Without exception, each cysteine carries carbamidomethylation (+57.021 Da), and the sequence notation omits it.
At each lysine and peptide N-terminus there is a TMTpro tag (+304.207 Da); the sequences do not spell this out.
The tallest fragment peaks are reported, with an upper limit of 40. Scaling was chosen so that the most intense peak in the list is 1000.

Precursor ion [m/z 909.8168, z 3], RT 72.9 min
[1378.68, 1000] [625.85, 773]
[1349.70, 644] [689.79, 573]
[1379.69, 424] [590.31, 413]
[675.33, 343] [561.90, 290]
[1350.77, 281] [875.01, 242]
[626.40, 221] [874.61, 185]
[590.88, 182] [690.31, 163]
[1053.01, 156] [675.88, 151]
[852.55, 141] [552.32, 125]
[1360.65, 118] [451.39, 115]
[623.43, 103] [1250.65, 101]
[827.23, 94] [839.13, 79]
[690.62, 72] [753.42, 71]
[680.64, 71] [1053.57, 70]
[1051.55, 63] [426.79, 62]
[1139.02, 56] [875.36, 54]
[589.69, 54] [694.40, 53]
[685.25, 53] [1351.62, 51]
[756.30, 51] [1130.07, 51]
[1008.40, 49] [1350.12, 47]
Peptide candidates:
1) VDSFVAQAGAVPGSEGEQAATK | 0.90
Mods: only the fixed ones | Matched intensity: 71% | Backbone bonds with an ion: 11 of 21 | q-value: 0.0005 | Stretches of unproven order: V1-F4, A6-Q7, P12-Q18
Assigned peaks: b5^2 426.79, y1 451.39, y2 552.32, b8^2 561.90, b9^2 590.31, y3 623.43, b10^2 625.85, b11^2 675.33, y11^2 689.79, y4 694.40, b4 753.42, y15^2 839.13, b5 852.55, b7 1051.55, b21-H2O^2 1130.07, b21^2 1139.02, b10 1250.65, b11 1349.70, y11-H2O 1360.65, y11 1378.68, y11 iso1 1379.69

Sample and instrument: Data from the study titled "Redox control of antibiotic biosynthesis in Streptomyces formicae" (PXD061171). Taxonomy: Streptomyces formicae. The peptides come from proteins digested with trypsin. Instrument and fragmentation method: Orbitrap Eclipse, CID. Fragment masses are of low resolution, good to about 0.5 m/z.